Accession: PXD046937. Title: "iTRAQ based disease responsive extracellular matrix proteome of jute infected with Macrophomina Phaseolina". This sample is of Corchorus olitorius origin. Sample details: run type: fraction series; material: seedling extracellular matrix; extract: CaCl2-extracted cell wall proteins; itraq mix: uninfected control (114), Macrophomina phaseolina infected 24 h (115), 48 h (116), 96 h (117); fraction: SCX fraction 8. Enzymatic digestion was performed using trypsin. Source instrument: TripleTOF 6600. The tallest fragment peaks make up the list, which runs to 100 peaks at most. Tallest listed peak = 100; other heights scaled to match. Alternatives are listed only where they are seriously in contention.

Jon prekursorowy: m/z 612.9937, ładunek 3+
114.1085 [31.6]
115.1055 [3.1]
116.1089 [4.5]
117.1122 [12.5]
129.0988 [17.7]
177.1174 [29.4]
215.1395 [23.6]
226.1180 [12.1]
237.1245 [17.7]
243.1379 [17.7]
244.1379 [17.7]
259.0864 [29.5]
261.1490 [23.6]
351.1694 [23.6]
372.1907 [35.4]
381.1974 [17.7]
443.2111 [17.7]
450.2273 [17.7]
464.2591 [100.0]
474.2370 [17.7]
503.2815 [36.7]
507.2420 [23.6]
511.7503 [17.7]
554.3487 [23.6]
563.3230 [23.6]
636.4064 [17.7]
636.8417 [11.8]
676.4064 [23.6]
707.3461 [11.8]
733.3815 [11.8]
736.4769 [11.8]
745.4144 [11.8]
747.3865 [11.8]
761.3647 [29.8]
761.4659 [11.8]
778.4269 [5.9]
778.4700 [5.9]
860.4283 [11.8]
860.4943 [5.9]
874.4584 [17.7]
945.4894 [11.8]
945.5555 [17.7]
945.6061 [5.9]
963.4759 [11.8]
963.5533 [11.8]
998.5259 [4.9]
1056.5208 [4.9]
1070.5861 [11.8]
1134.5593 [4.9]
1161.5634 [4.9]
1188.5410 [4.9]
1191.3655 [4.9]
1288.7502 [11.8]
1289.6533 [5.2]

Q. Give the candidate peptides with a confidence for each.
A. LHNVVLSEALEELENK
Chance of being right: 99%
Not ruled out: nothing close

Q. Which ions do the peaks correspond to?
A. 129.0988 -> y1-H2O, 243.1379 -> y4-H2O^2, 244.1379 -> y2-NH3, 261.1490 -> y2, 372.1907 -> y3-H2O, 381.1974 -> y6^2, 443.2111 -> int. EALE, 464.2591 -> b4, 503.2815 -> y4, 563.3230 -> b5, 676.4064 -> b6, 745.4144 -> b7-H2O, 761.3647 -> y6, 874.4584 -> y7, 945.4894 -> y8, 963.5533 -> b9, 1056.5208 -> y9-H2O, 1161.5634 -> y10

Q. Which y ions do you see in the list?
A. y2, y4, y6, y7, y8 and y10.

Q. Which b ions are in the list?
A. b4, b5, b6 and b9.

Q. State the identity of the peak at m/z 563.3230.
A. Peak m/z 563.3230 -> b5: the first 5 residues (LHNVV), charge 1+.